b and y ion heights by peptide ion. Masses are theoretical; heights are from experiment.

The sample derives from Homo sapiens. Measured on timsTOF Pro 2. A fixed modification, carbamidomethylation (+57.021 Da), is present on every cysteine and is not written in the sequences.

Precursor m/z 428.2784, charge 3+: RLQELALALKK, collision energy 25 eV
(270.1924,53%) (b2)
(275.2078,12%) (y2)
(388.2918,57%) (y3)
(398.2510,41%) (b3)
(443.2920,16%) (y8^2)
(459.3289,40%) (y4)
(527.2936,55%) (b4)
(572.4130,41%) (y5)
(640.3777,46%) (b5)
(643.4501,100%) (y6)
(711.4148,53%) (b6)
(756.5342,10%) (y7)
(824.4988,30%) (b7)
(885.5768,43%) (y8)
(1008.6201,10%) (b9)

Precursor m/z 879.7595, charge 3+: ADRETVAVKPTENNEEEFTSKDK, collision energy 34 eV
(706.3624,100%) (b13^2)
(725.3828,46%) (y6)
(842.4366,59%) (b8)
(970.5316,45%) (b9)
(983.4680,35%) (y8)
(1148.0530,53%) (y20^2)

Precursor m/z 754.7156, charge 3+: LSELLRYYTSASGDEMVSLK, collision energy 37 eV
(260.1969,13%) (y2)
(330.1660,100%) (b3)
(347.2289,7%) (y3)
(438.2529,36%) (b7^2)
(443.2500,26%) (b4)
(446.2973,79%) (y4)
(483.2340,55%) (y9^2)
(519.7845,68%) (b8^2)
(556.3341,65%) (b5)
(570.3084,40%) (b9^2)
(577.3378,27%) (y5)
(612.7925,51%) (y12^2)
(613.8244,42%) (b10^2)
(694.3241,46%) (y13^2)
(706.3804,40%) (y6)
(712.4352,39%) (b6)
(821.4073,46%) (y7)
(843.4045,32%) (b15^2)
(853.9064,37%) (y15^2)
(875.4985,39%) (b7)
(878.4288,34%) (y8)
(910.4484,73%) (y16^2)
(965.4608,38%) (y9)
(966.9904,64%) (y17^2)
(1031.5117,50%) (y18^2)
(1036.4979,78%) (y10)
(1038.5619,62%) (b8)
(1075.0277,40%) (y19^2)
(1123.5299,57%) (y11)
(1139.6095,12%) (b9)
(1224.5776,43%) (y12)
(1226.6416,26%) (b10)
(1297.6787,39%) (b11)
(1685.8018,40%) (b15)

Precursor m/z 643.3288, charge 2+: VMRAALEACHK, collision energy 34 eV
(284.1717,89%) (y2)
(444.2024,100%) (y3)
(515.2395,82%) (y4)
(529.2915,54%) (b5)
(642.3755,52%) (b6)
(644.2820,33%) (y5)
(771.4182,51%) (b7)
(842.4553,46%) (b8)
(899.4404,8%) (y8)
(1002.4860,58%) (b9)
(1139.5448,60%) (b10)